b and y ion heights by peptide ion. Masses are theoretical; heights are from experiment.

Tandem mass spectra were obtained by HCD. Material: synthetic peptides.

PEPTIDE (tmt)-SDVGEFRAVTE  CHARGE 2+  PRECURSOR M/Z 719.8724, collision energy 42
[
148.060 <80> y(1)
249.108 <210> y(2)
288.161 <20> y(5)(2+)
317.202 <100> b(1)
432.229 <749> b(2)
510.769 <240> b(7)(2+)
531.298 <260> b(3)
546.288 <40> b(8)(2+)
575.315 <60> y(5)
588.319 <320> b(4)
595.822 <40> b(9)(2+)
646.346 <30> b(10)(2+)
717.362 <999> b(5)
722.383 <430> y(6)
864.430 <220> b(6)
908.447 <160> y(8)
1007.516 <699> y(9)
1091.568 <20> b(8)
1122.543 <120> y(10)
]

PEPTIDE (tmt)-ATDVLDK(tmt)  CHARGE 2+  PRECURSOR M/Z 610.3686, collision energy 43
[
301.207 <260> b(1)
376.276 <929> y(1)
402.255 <100> b(2)
491.303 <180> y(2)
517.282 <999> b(3)
604.387 <180> y(3)
616.350 <240> b(4)
703.455 <220> y(4)
729.434 <180> b(5)
844.461 <250> b(6)
919.530 <80> y(6)
]

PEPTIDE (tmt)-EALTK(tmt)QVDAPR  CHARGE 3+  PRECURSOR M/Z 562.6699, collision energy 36
[
175.119 <175> y(1)
272.172 <75> y(2)
343.209 <737> y(3)
359.213 <87> b(1)
430.250 <62> b(2)
458.236 <25> y(4)
501.323 <87> b(5)(2+)
521.814 <12> y(7)(2+)
543.334 <62> b(3)
565.353 <137> b(6)(2+)
572.338 <25> y(8)(2+)
614.887 <50> b(7)(2+)
628.880 <25> y(9)(2+)
644.382 <25> b(4)
664.398 <100> y(10)(2+)
672.400 <999> b(8)(2+)
685.363 <25> y(6)
707.919 <150> b(9)(2+)
756.445 <62> b(10)(2+)
]

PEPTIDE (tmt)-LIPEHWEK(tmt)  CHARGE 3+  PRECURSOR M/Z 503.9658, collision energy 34
[
343.254 <180> b(1)
346.202 <30> y(3)(2+)
376.276 <390> y(1)
410.250 <619> b(5)(2+)
414.732 <280> y(4)(2+)
456.338 <649> b(2)
503.290 <100> b(6)(2+)
505.318 <859> y(2)
527.780 <110> y(6)(2+)
553.391 <20> b(3)
567.811 <80> b(7)(2+)
584.322 <20> y(7)(2+)
682.434 <999> b(4)
691.398 <909> y(3)
819.493 <190> b(5)
828.457 <40> y(4)
957.499 <20> y(5)
1054.552 <20> y(6)
]

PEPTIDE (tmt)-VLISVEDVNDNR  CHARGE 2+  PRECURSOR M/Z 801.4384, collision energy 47
[
175.119 <400> y(1)
289.162 <999> y(2)
329.239 <919> b(1)
404.189 <50> y(3)
442.323 <519> b(2)
518.232 <30> y(4)
555.407 <190> b(3)
617.300 <200> y(5)
642.439 <190> b(4)
732.327 <40> y(6)
741.507 <20> b(5)
870.550 <20> b(6)
985.577 <40> b(7)
1047.470 <10> y(9)
]

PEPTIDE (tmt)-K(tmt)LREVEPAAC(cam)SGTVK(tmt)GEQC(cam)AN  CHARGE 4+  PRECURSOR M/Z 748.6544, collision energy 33
[
133.061 <222> y(1)
204.098 <111> y(2)
364.129 <166> y(3)
484.969 <166> b(9)(3+)
538.313 <111> b(10)(3+)
567.324 <55> b(11)(3+)
586.331 <55> b(12)(3+)
607.387 <166> b(6)(2+)
620.013 <55> b(13)(3+)
691.432 <222> b(8)(2+)
726.951 <444> b(9)(2+)
772.122 <999> b(15)(3+)
791.129 <111> b(16)(3+)
806.966 <111> b(10)(2+)
834.144 <333> b(17)(3+)
850.482 <55> b(11)(2+)
876.830 <278> b(18)(3+)
878.993 <111> b(12)(2+)
929.516 <111> b(13)(2+)
1035.509 <111> y(7)
]

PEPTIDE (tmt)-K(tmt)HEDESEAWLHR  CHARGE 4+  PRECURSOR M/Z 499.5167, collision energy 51
[
156.593 <70> y(2)(2+)
175.119 <999> y(1)
242.167 <40> b(2)(3+)
285.181 <20> b(3)(3+)
294.218 <230> b(1)(2+)
312.178 <400> y(2)
323.524 <130> b(4)(3+)
362.747 <440> b(2)(2+)
425.262 <460> y(3)
427.268 <230> b(3)(2+)
484.782 <979> b(4)(2+)
549.303 <290> b(5)(2+)
587.428 <120> b(1)
592.819 <80> b(6)(2+)
611.341 <180> y(4)
657.341 <30> b(7)(2+)
682.378 <100> y(5)
811.421 <180> y(6)
898.453 <20> y(7)
968.557 <20> b(4)
]

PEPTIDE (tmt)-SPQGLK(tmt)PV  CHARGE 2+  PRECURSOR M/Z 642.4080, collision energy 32
[
215.139 <70> y(2)
317.202 <569> b(1)
484.311 <160> y(7)(2+)
535.342 <999> b(6)(2+)
542.314 <60> b(3)
572.397 <100> y(3)
583.869 <30> b(7)(2+)
599.335 <40> b(4)
685.481 <20> y(4)
712.419 <70> b(5)
742.502 <80> y(5)
870.561 <20> y(6)
967.614 <340> y(7)
1069.677 <20> b(6)
]

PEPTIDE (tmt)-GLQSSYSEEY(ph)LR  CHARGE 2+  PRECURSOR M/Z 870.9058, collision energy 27
[
175.119 <999> y(1)
287.192 <280> b(1)
288.203 <110> y(2)
400.276 <480> b(2)
528.334 <689> b(3)
531.233 <420> y(3)
615.366 <290> b(4)
660.275 <360> y(4)
702.398 <300> b(5)
865.462 <430> b(6)
876.350 <420> y(6)
952.494 <200> b(7)
1039.413 <160> y(7)
1081.536 <300> b(8)
1126.445 <170> y(8)
1210.579 <330> b(9)
1213.477 <320> y(9)
1453.609 <120> b(10)
1454.620 <180> y(11)
1566.693 <320> b(11)
]

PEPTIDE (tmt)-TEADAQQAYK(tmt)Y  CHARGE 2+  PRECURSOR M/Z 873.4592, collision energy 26
[
331.218 <90> b(1)
460.260 <180> b(2)
531.298 <100> b(3)
539.339 <200> y(2)
646.325 <699> b(4)
702.402 <210> y(3)
717.362 <150> b(5)
773.440 <230> y(4)
782.922 <999> b(10)(2+)
845.420 <220> b(6)
901.498 <190> y(5)
973.479 <230> b(7)
1029.557 <140> y(6)
1044.516 <230> b(8)
1100.594 <609> y(7)
1207.579 <160> b(9)
1215.621 <150> y(8)
1286.658 <190> y(9)
1415.700 <130> y(10)
]

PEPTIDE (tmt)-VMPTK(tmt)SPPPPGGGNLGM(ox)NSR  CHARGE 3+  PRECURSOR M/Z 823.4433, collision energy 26
[
175.119 <59> y(1)
329.239 <176> b(1)
460.279 <235> b(2)
508.322 <235> b(5)(2+)
551.838 <999> b(6)(2+)
586.777 <176> y(12)(2+)
600.365 <118> b(7)(2+)
635.304 <176> y(13)(2+)
648.891 <118> b(8)(2+)
683.830 <823> y(14)(2+)
774.455 <59> b(11)(2+)
973.550 <118> b(16)(2+)
1005.025 <176> y(18)(2+)
1070.546 <176> y(19)(2+)
1075.495 <176> y(11)
1102.669 <470> b(6)
1172.548 <235> y(12)
1269.600 <235> y(13)
1366.653 <235> y(14)
1453.685 <59> y(15)
]

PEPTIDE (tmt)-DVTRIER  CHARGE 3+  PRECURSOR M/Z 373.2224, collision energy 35
[
175.119 <999> y(1)
287.177 <60> y(4)(2+)
304.162 <310> y(2)
337.701 <110> y(5)(2+)
345.197 <989> b(1)
351.211 <330> b(4)(2+)
387.235 <789> y(6)(2+)
407.753 <40> b(5)(2+)
417.246 <490> y(3)
444.266 <450> b(2)
472.274 <150> b(6)(2+)
545.313 <160> b(3)
573.347 <10> y(4)
674.394 <10> y(5)
]